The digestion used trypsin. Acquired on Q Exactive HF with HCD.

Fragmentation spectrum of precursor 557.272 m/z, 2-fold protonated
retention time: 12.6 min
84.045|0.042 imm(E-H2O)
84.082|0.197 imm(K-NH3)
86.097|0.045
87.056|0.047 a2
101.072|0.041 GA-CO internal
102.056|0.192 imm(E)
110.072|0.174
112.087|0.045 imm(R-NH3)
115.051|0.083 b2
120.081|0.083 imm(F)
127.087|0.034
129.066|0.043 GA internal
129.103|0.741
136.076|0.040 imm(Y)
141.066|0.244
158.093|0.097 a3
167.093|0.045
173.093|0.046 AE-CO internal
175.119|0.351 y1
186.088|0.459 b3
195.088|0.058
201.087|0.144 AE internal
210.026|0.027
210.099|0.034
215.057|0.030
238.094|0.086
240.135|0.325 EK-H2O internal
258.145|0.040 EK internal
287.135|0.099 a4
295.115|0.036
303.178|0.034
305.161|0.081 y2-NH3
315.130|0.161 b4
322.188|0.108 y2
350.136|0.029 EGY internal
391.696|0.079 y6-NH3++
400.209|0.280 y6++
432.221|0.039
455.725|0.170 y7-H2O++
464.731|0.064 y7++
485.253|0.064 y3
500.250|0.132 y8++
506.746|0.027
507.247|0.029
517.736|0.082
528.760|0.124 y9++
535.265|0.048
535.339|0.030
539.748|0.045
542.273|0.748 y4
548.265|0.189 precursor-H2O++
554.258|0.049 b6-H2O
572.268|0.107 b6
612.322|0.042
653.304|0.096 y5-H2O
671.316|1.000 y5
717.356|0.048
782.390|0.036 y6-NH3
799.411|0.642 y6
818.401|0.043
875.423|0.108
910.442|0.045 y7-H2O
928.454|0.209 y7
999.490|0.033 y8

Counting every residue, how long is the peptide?
The peptide has 10 residues.

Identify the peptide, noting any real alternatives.
GGAEKEGYFR [0.99]

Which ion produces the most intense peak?
That's y5 at m/z 671.316, in other words the last 5 residues (EGYFR), charge 1+.

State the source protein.
Rhamnogalacturonan lyase domain-containing protein (NITINOP_3350, A0A0S4L2P1), residues 181 to 190.

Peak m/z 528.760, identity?
The ion observed at m/z 528.760 is y9++. It represents the last 9 residues (GAEKEGYFR), charge 2+.